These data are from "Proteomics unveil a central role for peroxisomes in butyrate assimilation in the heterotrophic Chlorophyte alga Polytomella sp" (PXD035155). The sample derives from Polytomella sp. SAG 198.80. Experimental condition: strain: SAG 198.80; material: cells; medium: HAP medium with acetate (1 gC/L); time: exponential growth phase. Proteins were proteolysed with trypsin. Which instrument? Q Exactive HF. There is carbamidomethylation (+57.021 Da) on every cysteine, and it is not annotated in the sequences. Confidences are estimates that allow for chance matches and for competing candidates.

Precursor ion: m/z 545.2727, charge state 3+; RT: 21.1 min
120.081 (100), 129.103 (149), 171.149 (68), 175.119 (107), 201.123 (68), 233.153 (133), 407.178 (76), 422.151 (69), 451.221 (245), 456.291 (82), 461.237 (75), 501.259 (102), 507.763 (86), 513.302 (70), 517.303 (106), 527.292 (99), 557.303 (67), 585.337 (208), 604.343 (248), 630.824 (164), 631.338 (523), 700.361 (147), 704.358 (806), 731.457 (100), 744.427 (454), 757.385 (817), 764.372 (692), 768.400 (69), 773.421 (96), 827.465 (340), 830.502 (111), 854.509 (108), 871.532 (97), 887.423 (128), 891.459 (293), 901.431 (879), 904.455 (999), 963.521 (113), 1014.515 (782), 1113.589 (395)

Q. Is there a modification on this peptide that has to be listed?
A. No reportable modification.

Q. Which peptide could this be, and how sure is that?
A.
1. VNCFVLHCSLQTR (confidence 0.99)

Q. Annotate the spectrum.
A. F immonium at 120.08 | y1 at 175.12 | int CFV at 407.18 | int NCF at 422.15 | y7^2+ at 451.22 | y8^2+ at 507.76 | y4 at 517.30 | y9^2+ at 557.30 | y5 at 604.34 | y10^2+ at 630.82 | y6 at 764.37 | y7 at 901.43 | y8 at 1014.52 | y9 at 1113.59

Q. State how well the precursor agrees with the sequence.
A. The calculated m/z is 545.2694, so the error is +6.0 ppm.